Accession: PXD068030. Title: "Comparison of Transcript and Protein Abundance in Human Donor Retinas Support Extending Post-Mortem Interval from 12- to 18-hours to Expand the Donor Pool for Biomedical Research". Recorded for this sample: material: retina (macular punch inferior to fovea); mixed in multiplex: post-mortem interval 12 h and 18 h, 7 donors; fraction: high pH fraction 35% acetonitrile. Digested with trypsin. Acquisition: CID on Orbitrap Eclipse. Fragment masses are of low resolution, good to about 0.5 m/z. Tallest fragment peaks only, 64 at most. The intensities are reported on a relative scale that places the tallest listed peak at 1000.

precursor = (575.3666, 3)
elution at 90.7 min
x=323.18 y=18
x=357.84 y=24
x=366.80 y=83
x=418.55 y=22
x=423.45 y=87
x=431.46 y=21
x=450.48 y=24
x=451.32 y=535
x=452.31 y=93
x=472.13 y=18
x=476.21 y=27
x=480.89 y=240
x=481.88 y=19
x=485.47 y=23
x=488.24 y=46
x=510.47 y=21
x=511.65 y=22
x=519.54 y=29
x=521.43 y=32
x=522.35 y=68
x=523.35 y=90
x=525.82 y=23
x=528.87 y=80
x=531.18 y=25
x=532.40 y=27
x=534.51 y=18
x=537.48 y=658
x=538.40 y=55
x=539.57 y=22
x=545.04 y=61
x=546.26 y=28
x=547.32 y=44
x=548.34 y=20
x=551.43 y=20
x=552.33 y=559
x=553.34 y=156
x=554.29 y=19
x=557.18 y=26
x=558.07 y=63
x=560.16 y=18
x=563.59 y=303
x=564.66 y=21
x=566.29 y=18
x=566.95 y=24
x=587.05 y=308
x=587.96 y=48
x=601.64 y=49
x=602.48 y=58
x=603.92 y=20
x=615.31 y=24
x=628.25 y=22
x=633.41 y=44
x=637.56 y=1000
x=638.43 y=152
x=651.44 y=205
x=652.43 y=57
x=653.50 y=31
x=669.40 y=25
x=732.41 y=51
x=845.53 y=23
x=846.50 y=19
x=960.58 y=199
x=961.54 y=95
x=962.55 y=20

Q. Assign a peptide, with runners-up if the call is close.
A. (tmtpro)-INSILDIVTK(tmtpro), probability 99%

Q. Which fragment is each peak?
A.
637.56,b9^2
537.48,b7^2
552.33,y2
451.32,y1
587.05,b8^2
480.89,b6^2
651.44,y3
960.58,b6
961.54,b6 13C
452.31,y1 13C
423.45,b5^2
366.80,b4^2
652.43,y3 13C
732.41,b4
633.41,y3-H2O
532.40,b2
845.53,b5

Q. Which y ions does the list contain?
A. y1, y2 and y3.

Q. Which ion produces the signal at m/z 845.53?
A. The ion observed at m/z 845.53 is b5. It represents the first 5 residues (INSIL), charge 1+.

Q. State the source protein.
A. Raftlin-2 (RFTN2, Q52LD8), residues 56 to 65.